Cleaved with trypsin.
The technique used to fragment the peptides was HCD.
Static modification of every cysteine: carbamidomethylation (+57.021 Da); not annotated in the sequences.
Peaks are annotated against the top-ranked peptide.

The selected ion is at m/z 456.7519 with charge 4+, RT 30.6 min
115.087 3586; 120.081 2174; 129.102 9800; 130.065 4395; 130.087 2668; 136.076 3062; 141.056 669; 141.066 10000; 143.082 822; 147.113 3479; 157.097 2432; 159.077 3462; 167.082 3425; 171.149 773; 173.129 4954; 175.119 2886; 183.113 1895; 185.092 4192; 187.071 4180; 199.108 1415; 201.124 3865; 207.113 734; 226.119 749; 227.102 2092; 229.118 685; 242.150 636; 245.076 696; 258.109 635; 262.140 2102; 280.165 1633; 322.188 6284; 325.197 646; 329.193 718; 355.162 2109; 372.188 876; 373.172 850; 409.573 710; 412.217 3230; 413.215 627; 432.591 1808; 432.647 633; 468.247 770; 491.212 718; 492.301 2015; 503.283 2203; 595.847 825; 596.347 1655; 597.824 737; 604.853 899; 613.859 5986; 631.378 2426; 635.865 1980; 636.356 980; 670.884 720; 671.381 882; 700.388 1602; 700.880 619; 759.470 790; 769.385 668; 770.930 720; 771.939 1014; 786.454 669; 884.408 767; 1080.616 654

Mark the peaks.
y1-H2O at 129.102, y1-NH3 at 130.087, y1 at 147.113, a2 at 159.077, b2 at 187.071, y2 at 262.140, int PEQ at 355.162, y3-H2O at 372.188, y3-NH3 at 373.172, y10 3+ at 409.573, int PSLN at 412.217, int PEQL at 468.247, y8-NH3 2+ at 492.301, y4 at 503.283, y10-H2O 2+ at 604.853, y10 2+ at 613.859, y5 at 631.378, y11 2+ at 670.884, y11 2+ iso1 at 671.381, y6 at 759.470

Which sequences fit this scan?
* ADPSLNPEQLKKLQDK (99%)

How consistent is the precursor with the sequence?
The error is -0.2 ppm relative to the theoretical m/z of 456.7520.

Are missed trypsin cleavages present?
missed=2; after K11 and K12.